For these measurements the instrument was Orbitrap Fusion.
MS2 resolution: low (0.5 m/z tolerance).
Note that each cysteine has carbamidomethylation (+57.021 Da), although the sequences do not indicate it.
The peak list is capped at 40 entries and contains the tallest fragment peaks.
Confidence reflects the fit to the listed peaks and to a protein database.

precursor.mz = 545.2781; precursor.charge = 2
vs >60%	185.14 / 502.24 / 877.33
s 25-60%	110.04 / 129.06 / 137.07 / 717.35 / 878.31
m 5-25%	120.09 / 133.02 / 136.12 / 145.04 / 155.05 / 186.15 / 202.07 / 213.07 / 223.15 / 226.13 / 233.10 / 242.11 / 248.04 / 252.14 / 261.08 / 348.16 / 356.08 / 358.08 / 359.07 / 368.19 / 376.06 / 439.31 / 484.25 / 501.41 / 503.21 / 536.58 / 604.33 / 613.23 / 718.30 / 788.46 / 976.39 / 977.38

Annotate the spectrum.
y1 +K[Label:13C(6)15N(2)] (155.05), y2 +S (242.11), y4 +PY (502.24), y6 +SQ (717.35), y7 +C (877.33), y7²⁺ (439.31), y8 +V (976.39), b2 +IV (213.07), y1-H2O (137.07), y4-H2O (484.25), y5-NH3 (613.23), a2 (185.14), Y immonium (136.12), y4+i (503.21), y6+i (718.30), y7+i (878.31), y8+i (977.38)

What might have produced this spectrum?
IVCSQPYSK[Label:13C(6)15N(2)]
Estimated probability: 99%

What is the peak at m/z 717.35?
Peak at m/z 717.35, assigned y6: the last 6 residues (SQPYSK), charge 1+.

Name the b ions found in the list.
b2.

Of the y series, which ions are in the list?
y1, y2, y4, y6, y7 and y8.

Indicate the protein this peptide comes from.
DNA repair protein XRCC1 (XRCC1, P18887), residues 130 to 138.